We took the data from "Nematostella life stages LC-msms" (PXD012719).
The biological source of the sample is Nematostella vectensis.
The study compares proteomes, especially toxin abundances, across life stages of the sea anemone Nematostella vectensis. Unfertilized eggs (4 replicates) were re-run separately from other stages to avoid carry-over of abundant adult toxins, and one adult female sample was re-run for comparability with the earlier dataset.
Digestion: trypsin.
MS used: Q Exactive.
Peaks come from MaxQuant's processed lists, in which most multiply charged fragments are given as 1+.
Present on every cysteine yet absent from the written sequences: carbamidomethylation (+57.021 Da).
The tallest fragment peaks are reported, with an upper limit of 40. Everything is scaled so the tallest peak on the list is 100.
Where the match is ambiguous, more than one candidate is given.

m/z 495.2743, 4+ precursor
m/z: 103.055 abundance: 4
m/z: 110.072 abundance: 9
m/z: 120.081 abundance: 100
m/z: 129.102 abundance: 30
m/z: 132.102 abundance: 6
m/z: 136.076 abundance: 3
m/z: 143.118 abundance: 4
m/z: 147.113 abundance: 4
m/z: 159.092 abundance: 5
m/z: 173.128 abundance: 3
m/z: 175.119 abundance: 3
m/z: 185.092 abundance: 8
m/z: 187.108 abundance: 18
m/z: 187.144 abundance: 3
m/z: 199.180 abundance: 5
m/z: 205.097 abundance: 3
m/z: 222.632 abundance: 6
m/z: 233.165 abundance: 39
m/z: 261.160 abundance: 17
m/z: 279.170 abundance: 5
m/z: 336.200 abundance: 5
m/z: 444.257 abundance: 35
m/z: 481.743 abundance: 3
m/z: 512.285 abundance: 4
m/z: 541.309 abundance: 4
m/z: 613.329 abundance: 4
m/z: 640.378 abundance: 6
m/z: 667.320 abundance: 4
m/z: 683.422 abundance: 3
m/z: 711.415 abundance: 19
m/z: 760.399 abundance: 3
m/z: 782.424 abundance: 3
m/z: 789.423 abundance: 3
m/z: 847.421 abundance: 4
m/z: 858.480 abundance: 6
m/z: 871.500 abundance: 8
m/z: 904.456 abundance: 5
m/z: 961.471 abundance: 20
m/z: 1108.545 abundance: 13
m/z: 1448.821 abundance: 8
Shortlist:
1. DPGFLHDVLIADLKPATR [highly likely]
Elemental formula: C90H144N24O26
Calculated mass: 1977.0684 Da
Precursor mass error: -0.1 ppm
Share of listed intensity explained: 56%
From protein: Purple acid phosphatase (NEMVEDRAFT_v1g227634, A7SZW4)
Residues: 237-254
Organism: Nematostella vectensis
Precursor neutral mass: 1977.068 Da
Stretches of unproven order: D1-L5, D7-I10, A11-K14, P15-T17
Fragment matches:
- imm. H, 110.072
- imm. F, 120.081
- y1, 175.119
- a2, 185.092
- internal GF, 205.097
- y4++, 222.632
- internal FL-CO, 233.165
- internal FL, 261.160
- y4, 444.257
- b14+++, 512.285
- b6, 667.320
- y8, 871.500
- y13, 1448.821